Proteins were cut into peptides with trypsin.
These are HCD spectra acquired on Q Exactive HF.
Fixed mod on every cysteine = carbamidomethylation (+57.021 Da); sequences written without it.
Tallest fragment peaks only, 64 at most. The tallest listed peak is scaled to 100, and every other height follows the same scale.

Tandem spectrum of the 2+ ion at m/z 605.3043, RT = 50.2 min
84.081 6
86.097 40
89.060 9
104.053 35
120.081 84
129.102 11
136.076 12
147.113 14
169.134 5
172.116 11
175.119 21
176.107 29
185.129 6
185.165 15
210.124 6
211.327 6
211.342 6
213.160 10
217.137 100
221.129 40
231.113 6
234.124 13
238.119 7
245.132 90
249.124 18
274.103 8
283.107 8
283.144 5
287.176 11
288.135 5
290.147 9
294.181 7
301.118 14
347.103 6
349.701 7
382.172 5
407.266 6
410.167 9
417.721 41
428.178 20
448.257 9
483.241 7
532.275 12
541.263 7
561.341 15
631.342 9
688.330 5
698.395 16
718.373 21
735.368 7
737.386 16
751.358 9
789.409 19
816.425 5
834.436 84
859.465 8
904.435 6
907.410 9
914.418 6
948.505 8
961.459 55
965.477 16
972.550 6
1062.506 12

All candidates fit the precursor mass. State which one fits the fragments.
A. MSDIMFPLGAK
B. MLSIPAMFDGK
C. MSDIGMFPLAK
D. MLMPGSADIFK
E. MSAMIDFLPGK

Candidate D: MLMPGSADIFK. b and y ions with a match: 1 for A, 4 for B, 1 for C, 9 for D and 2 for E.

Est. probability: 99%
Annotation:
- Imm-K-NH3, 84.081
- Imm-L/I, 86.097
- Imm-M, 104.053
- Imm-F, 120.081
- y1-H2O, 129.102
- y1, 147.113
- a2, 217.137
- b2, 245.132
- internal SAD, 274.103
- y2, 294.181
- y3, 407.266
- y8(2+), 417.721
- internal PGSAD, 428.178
- y9(2+), 483.241
- internal PGSADI, 541.263
- y7, 737.386
- y8-H2O, 816.425
- y8, 834.436
- y9, 965.477